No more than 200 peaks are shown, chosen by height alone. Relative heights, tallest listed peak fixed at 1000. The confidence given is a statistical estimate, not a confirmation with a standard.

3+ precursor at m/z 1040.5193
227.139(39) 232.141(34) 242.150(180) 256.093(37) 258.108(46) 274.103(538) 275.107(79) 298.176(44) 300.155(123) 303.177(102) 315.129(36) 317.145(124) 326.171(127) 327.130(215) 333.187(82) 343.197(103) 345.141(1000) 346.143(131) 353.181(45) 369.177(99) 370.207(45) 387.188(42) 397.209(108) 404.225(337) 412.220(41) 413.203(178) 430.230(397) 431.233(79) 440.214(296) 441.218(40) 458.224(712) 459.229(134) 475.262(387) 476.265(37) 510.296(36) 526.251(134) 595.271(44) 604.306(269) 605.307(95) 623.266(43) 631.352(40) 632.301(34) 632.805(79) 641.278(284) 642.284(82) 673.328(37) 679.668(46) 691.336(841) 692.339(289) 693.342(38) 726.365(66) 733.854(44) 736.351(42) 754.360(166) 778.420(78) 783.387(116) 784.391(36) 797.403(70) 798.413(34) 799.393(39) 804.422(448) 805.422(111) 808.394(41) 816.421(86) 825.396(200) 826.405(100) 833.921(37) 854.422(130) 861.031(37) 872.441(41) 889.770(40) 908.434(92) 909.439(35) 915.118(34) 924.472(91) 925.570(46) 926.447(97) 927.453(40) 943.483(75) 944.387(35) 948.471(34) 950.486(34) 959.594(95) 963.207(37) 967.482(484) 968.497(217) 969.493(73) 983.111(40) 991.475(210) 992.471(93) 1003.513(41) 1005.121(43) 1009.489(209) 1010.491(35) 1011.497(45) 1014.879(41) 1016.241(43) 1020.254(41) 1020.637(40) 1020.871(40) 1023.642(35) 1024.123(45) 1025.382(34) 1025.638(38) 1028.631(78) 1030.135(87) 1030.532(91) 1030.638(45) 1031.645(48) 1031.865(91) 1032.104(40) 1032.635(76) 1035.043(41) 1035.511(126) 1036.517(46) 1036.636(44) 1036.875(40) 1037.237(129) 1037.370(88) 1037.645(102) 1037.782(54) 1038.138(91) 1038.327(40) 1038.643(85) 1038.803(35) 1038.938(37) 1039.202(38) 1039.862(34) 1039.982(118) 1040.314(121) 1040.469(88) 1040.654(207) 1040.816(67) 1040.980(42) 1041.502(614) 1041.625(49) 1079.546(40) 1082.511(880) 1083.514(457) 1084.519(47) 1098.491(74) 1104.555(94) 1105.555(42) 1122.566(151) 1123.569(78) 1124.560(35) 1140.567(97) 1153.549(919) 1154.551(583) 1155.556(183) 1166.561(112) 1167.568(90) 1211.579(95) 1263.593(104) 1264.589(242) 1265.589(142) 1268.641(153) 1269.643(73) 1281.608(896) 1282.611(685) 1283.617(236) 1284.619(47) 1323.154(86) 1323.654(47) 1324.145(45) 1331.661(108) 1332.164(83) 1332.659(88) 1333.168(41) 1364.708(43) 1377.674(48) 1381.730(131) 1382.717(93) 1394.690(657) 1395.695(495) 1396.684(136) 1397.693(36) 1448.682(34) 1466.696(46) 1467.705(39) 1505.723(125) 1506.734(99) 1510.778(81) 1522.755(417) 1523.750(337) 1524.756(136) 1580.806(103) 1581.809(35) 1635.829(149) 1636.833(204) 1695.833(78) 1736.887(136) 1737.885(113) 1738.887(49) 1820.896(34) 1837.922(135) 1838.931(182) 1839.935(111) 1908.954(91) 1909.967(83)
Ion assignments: 303.177 -> y2; 404.225 -> y3; 475.262 -> y4; 604.306 -> y5; 691.336 -> y6; 804.422 -> y7; 967.482 -> y8; 1082.511 -> y9; 1153.549 -> y10; 1281.608 -> y11; 1394.690 -> y12; 1522.755 -> y13; 1635.829 -> y14; 1736.887 -> y15; 1837.922 -> y16; 1908.954 -> y17; 1331.661 -> y24²⁺; 274.103 -> b3; 345.141 -> b4; 458.224 -> b5; 783.387 -> b8; 854.422 -> b9; 1098.491 -> b11; 1211.579 -> b12; 1838.931 -> b18; 673.328 -> y6-H2O; 1263.593 -> y11-H2O; 632.301 -> y11-H2O²⁺; 1377.674 -> y12-NH3; 1505.723 -> y13-NH3; 1323.154 -> y24-NH3²⁺; 256.093 -> b3-H2O; 327.130 -> b4-H2O; 440.214 -> b5-H2O; 1466.696 -> b15-H2O; 317.145 -> a4; 430.230 -> a5; 242.150 -> int LQ; 258.108 -> int ADA; 300.155 -> int DAL; 315.129 -> int QAD; 326.171 -> int LPD; 343.197 -> int TLQ; 370.207 -> int QLQ; 397.209 -> int DALP; 526.251 -> int PDLAE; 641.278 -> int PDLAED; 275.107 -> b3 iso1; 346.143 -> b4 iso1; 431.233 -> a5 iso1; 441.218 -> b5-H2O iso1; 459.229 -> b5 iso1; 476.265 -> y4 iso1; 605.307 -> y5 iso1; 642.284 -> int PDLAED iso1; 692.339 -> y6 iso1; 693.342 -> y6 iso2; 784.391 -> b8 iso1; 805.422 -> y7 iso1; 1083.514 -> y9 iso1; 1084.519 -> y9 iso2; 1154.551 -> y10 iso1; 1155.556 -> y10 iso2; 1282.611 -> y11 iso1; 1283.617 -> y11 iso2; 1284.619 -> y11 iso3; 1323.654 -> y24-NH3²⁺ iso1; 1324.145 -> y24-NH3²⁺ iso2; 1332.164 -> y24²⁺ iso1; 1332.659 -> y24²⁺ iso2; 1333.168 -> y24²⁺ iso3; 1395.695 -> y12 iso1; 1467.705 -> b15-H2O iso1; 1506.734 -> y13-NH3 iso1; 1523.750 -> y13 iso1; 1524.756 -> y13 iso2; 1636.833 -> y14 iso1; 1737.885 -> y15 iso1; 1738.887 -> y15 iso2; 1839.935 -> b18 iso1; 1909.967 -> y17 iso1
What it could be:
1. SADALPDLAEDLATTLQLQADYLSEATQR [99%]
Modified residues: none | Calculated monoisotopic mass: 3118.5306 Da | Precursor mass error: +1.7 ppm | Explained intensity: 67% | Source protein: Sll0268 protein (sll0268, P74399) | Residues: 63-91 | Precursor neutral mass: 3118.536 Da | Order not fixed by the main ion series: S1-D3, P6-L8, E10-D11, Q28-R29

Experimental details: Sampled organism(s): Synechocystis sp. PCC 6803 substr. GT-I. The sample: strain: PCC 6803 substrain GT-I; material: cells; medium: BG-11; setting: turbidostat photobioreactor, artificial day-night light regime, 7% CO2. enzyme=trypsin. Fragment spectra were generated by HCD and measured on Q Exactive HF.